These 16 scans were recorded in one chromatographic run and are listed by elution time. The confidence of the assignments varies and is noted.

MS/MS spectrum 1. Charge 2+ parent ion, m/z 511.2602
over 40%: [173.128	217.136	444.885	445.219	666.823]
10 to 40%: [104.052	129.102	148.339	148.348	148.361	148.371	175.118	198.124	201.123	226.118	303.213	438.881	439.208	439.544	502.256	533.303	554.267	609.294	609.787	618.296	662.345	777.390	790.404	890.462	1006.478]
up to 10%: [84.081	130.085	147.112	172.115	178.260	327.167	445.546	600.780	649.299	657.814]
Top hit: MLSDHYKK
Probability correct: 0.90
PTMs: none
Precursor mass error: -0.4 ppm
Fragment matches:
y1	147.112
y6	777.390
y7	890.462
y1-H2O	129.102
y1-NH3	130.085
a2	217.136
prec-H2O++	502.256
immonium K-NH3	84.081
immonium M	104.052
Probable second peptide in the scan: TVPQTSEQETEKR, 3+, precursor 511.59. Ions: y1 175.118, b2 201.123, y2 303.213, y4 533.303, y5 662.345, y6 790.404, y8 1006.478

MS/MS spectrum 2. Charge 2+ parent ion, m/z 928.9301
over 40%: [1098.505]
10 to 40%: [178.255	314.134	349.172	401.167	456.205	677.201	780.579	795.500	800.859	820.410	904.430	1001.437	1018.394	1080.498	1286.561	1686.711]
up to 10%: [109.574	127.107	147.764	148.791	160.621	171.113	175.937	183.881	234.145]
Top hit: AVSPTDSTPPSTHTEDSK
Probability correct: 0.90
PTMs: none
Precursor mass error: +1.1 ppm
Fragment matches:
y2	234.145
y3	349.172
y10	1098.505
b2	171.113
y10-H2O	1080.498
internal PTD	314.134
internal SPTD	401.167

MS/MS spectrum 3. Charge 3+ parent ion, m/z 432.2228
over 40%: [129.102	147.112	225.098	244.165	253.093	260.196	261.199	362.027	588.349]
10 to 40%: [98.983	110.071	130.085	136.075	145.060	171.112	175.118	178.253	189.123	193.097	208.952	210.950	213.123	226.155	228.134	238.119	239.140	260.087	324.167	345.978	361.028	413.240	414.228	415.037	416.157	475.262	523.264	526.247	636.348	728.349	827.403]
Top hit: SHVAQLYHDPK
Probability correct: 0.99
PTMs: none
Precursor mass error: -0.0 ppm
Fragment matches:
y1	147.112
y2	244.165
b2	225.098
b3	324.167
b5	523.264
b6	636.348
b9++	526.247
y1-H2O	129.102
y1-NH3	130.085
y2-H2O	226.155
internal YHD	416.157
immonium H	110.071
immonium Y	136.075

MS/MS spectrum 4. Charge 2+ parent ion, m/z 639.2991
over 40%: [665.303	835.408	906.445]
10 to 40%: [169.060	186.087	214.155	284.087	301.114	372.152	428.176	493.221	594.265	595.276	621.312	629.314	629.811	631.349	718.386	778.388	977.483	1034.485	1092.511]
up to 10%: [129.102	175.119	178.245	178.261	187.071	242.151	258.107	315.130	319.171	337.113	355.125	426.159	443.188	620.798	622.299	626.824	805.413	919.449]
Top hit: GQDAAGIATC[+71.0371]GSR
Probability correct: 0.90
Fragment matches:
y1	175.119
y3	319.171
y4	493.221
y5	594.265
y6	665.303
y7	778.388
y8	835.408
y9	906.445
y10	977.483
y11	1092.511
b2	186.087
b3	301.114
b4	372.152
b5	443.188
b2-NH3	169.060
b3-NH3	284.087
b4-NH3	355.125
b5-NH3	426.159
internal DA	187.071
internal DAA	258.107
internal QDA	315.130
Probable second peptide in the scan: QLDNSSGTGQLR, 2+, precursor 638.32. Ions: b2 242.151, y6 631.349, y7 718.386, y8 805.413, y10 1034.485

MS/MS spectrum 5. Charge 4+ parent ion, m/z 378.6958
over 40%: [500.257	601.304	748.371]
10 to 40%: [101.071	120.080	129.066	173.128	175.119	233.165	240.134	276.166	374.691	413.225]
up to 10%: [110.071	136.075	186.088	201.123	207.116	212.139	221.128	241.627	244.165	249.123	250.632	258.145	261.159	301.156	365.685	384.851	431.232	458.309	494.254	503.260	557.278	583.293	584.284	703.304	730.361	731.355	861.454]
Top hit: LFVHNVVC[+71.0371]HAC[+71.0371]K
Probability correct: 0.90
Fragment matches:
y5	703.304
y7+++	301.156
y9+++	384.851
b2	261.159
a2	233.165
immonium H	110.071
immonium F	120.080

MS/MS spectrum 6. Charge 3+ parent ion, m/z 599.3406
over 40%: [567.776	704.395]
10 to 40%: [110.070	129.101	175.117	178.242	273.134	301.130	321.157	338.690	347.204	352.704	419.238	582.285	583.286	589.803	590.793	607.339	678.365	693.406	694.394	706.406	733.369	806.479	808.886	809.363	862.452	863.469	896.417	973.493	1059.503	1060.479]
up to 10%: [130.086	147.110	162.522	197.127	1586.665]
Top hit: KHVTVQIQSAPPSYIK
Probability correct: 0.90
PTMs: none
Precursor mass error: +0.4 ppm
Fragment matches:
y1	147.110
y5	607.339
y6	704.395
y6++	352.704
y8	862.452
b6	693.406
b6++	347.204
b7	806.479
y1-H2O	129.101
y1-NH3	130.086
y9-NH3	973.493
b6-NH3++	338.690
b13-H2O++	678.365
immonium H	110.070

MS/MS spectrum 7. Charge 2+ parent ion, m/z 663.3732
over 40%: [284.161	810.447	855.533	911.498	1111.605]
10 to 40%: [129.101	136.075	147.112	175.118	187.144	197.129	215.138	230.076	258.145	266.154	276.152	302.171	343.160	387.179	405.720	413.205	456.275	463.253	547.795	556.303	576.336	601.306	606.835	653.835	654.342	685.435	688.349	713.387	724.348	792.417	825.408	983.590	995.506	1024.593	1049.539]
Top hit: LTSITPHLGSATK
Probability correct: 0.99
PTMs: none
Precursor mass error: -2.4 ppm
Fragment matches:
y1	147.112
y5	463.253
y6	576.336
y7	713.387
y8	810.447
y8++	405.720
y9	911.498
y10	1024.593
y11	1111.605
y11++	556.303
y12++	606.835
b2	215.138
b3	302.171
y1-H2O	129.101
y11-NH3++	547.795
b2-H2O	197.129
b3-H2O	284.161
a2	187.144
internal LGS	258.145

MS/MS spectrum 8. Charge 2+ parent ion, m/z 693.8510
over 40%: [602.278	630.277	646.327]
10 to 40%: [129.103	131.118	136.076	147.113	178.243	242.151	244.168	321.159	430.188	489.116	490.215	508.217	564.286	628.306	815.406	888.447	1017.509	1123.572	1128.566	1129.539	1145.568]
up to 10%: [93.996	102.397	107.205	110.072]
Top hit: LQQELEPEVC[+71.0371]K
Probability correct: 0.90
Fragment matches:
y1	147.113
y2	321.159
y5	646.327
y7	888.447
y8	1017.509
y9	1145.568
b2	242.151
y1-H2O	129.103
y5-H2O	628.306

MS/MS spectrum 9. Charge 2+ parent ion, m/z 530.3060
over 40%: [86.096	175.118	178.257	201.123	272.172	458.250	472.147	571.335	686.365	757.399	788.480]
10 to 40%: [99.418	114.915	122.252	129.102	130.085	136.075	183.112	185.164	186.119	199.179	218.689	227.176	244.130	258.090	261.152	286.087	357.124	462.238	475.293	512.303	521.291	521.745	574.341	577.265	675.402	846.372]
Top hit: DGVLTVTLNK
Probability correct: 0.98
PTMs: none
Precursor mass error: +0.3 ppm
Fragment matches:
y2	261.152
y4	475.293
y5	574.341
y6	675.402
y7	788.480
b7	686.365
y1-H2O	129.102
y1-NH3	130.085
y4-NH3	458.250
a3	244.130
prec-H2O++	521.291
immonium L/I	86.096

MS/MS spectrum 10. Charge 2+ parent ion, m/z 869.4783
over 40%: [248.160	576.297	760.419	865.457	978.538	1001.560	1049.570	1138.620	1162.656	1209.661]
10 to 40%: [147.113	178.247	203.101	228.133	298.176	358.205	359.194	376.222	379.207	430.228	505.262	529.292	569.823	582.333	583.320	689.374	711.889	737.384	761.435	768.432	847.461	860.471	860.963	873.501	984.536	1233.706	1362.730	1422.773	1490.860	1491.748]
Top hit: TTLNVAHQIALAEQTK
Probability correct: 0.99
PTMs: none
Precursor mass error: -0.0 ppm
Fragment matches:
y1	147.113
y2	248.160
y3	376.222
y4	505.262
y5	576.297
y6	689.374
y7	760.419
y8	873.501
y9	1001.560
y10	1138.620
y10++	569.823
y11	1209.661
y13	1422.773
y13++	711.889
y14++	768.432
b2	203.101
b4	430.228
b5	529.292
b7	737.384
b8	865.457
b9	978.538
b10	1049.570
b11	1162.656
b12	1233.706
b13	1362.730
y3-H2O	358.205
y3-NH3	359.194
y9-NH3	984.536
b3-H2O	298.176
b6-H2O	582.333
b6-NH3	583.320
prec-H2O++	860.471
prec-NH3++	860.963
internal LN	228.133
internal HQI	379.207

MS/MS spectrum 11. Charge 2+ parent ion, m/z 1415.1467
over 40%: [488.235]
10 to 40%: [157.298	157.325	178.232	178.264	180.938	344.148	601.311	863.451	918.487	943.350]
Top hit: DKEFSDDLDDDDSKDIIYVLPEDK
Probability correct: 0.60
Not ruled out: none of these - 0.40
Fragment matches:
y4	488.235
y5	601.311
y7	863.451
internal DDL	344.148

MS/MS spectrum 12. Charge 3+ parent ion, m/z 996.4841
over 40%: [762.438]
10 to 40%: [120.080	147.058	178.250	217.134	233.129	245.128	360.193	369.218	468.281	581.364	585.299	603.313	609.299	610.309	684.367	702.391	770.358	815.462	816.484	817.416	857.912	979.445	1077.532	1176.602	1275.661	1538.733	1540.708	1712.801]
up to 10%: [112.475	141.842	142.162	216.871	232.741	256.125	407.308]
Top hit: KNEAFQVPYVVC[+71.0371]PDDTETLFSSTTPK
Probability correct: 0.60
Not ruled out: none of these - 0.40
Fragment matches:
y14	1538.733
y15	1712.801
b7	817.416
b9	1077.532
b10	1176.602
b11	1275.661
internal VPY	360.193
immonium F	120.080

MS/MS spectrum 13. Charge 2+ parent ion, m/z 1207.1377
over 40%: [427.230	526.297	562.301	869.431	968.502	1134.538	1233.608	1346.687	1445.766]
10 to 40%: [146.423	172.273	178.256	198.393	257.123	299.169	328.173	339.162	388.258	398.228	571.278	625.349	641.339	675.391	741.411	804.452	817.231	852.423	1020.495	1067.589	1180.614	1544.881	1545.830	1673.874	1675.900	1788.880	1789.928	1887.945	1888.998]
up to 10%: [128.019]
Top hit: VAQQVVDEVVLVNTDEIC[+71.0371]AAVK
Probability correct: 0.90
Fragment matches:
y4	388.258
y5	562.301
y6	675.391
y9	1020.495
y10	1134.538
y11	1233.608
y12	1346.687
y13	1445.766
y15	1673.874
y16	1788.880
y17	1887.945
b3	299.169
b4	427.230
b5	526.297
b8	869.431
b9	968.502
b10	1067.589
b8-NH3	852.423
internal QQ	257.123

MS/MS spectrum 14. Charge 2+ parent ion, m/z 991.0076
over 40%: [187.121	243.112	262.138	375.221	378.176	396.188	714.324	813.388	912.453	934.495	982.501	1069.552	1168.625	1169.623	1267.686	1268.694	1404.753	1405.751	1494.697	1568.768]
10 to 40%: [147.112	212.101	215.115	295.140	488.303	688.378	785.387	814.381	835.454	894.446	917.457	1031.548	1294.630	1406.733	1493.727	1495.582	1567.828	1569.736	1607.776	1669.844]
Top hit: NPTTYHVVSFFAELLDK
Probability correct: 0.99
PTMs: none
Precursor mass error: +0.7 ppm
Fragment matches:
y1	147.112
y2	262.138
y3	375.221
y4	488.303
y6	688.378
y7	835.454
y9	1069.552
y10	1168.625
y11	1267.686
y12	1404.753
y13	1567.828
b2	212.101
b6	714.324
b7	813.388
b8	912.453
b13	1493.727
b3-H2O	295.140
b4-H2O	396.188
b8-H2O	894.446
a7	785.387
prec-NH3++	982.501
y10 isotope	1169.623
y11 isotope	1268.694
y12 isotope	1405.751

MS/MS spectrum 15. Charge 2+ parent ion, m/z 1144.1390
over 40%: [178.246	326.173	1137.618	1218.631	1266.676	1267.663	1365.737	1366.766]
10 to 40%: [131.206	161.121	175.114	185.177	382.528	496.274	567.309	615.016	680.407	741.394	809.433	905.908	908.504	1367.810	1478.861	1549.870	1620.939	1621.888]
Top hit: EIPLDVAALVEPLSVTWHAVK
Probability correct: 0.90
PTMs: none
Precursor mass error: +0.5 ppm
Fragment matches:
y6	741.394
y10	1137.618
y11	1266.676
y12	1365.737
y13	1478.861
y14	1549.870
y15	1620.939
b8	809.433
internal PLDVA	496.274
internal PLDVAA	567.309

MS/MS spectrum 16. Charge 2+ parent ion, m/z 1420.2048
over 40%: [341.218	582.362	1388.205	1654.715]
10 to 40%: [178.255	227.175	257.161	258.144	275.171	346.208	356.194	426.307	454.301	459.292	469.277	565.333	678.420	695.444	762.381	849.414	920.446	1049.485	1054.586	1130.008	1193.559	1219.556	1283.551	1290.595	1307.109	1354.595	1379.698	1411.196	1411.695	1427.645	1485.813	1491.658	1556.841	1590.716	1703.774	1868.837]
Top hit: LLNIQIFETIYHASM[+15.9949]EASC[+71.0371]ELAQK
Probability correct: 0.90
Fragment matches:
y2	275.171
y3	346.208
y4	459.292
y6	762.381
y7	849.414
y8	920.446
y9	1049.485
y11	1283.551
y12	1354.595
y13	1491.658
y14	1654.715
y16	1868.837
y20++	1193.559
y22++	1307.109
b2	227.175
b3	341.218
b4	454.301
b5	582.362
b6	695.444
b12	1485.813
b13	1556.841
y2-H2O	257.161
y2-NH3	258.144
y11-CH4SO	1219.556
y12-CH4SO	1290.595
y14-CH4SO	1590.716
b5-NH3	565.333
b6-NH3	678.420
b9-H2O	1054.586
a4	426.307
prec-CH4SO++	1388.205
prec-H2O++	1411.196
prec-NH3++	1411.695
internal NIQ	356.194
internal LNIQ	469.277

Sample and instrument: Experimental condition: organism: Saccharomyces cerevisiae. Proteins were cut into peptides with trypsin. Fragmentation | HCD.